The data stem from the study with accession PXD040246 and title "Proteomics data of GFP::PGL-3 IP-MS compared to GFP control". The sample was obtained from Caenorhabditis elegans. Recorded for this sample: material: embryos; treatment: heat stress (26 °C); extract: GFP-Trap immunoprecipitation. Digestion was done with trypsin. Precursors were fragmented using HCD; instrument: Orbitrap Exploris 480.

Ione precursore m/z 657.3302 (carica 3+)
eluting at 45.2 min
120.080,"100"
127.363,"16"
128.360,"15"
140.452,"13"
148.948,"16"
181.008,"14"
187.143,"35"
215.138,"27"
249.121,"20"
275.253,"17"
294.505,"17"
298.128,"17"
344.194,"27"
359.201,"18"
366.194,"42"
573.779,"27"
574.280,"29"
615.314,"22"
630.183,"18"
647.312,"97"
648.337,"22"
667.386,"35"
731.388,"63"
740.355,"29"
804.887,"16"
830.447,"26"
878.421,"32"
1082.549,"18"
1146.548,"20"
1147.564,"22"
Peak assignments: imm(F) (120.080), y12^2 (647.312), y6 (731.388), y6^2 (366.194), y6-CH4SO (667.386), a2 (187.143), y16^2 (878.421), y11^2+i (574.280), y14^2 (740.355), b3-H2O (344.194), y11^2 (573.779), b2 (215.138), y7 (830.447), y12-CH4SO^2 (615.314), y11 (1146.548), internal TF (249.121), y3 (359.201), y11-CH4SO (1082.549), y15^2 (804.887)
Plausible peptides:
* LTFESVFGGSDVPM(+15.99)KPSR [0.90]
Elemental formula: C87H136N22O28S
Error: +3.7 ppm
Share of listed intensity explained: 79%
Backbone bonds with an ion: 8 of 17
From protein: DRBM domain-containing protein (rde-4, G5EBF5)
Location: 6-23
Measured neutral mass: 1968.969 Da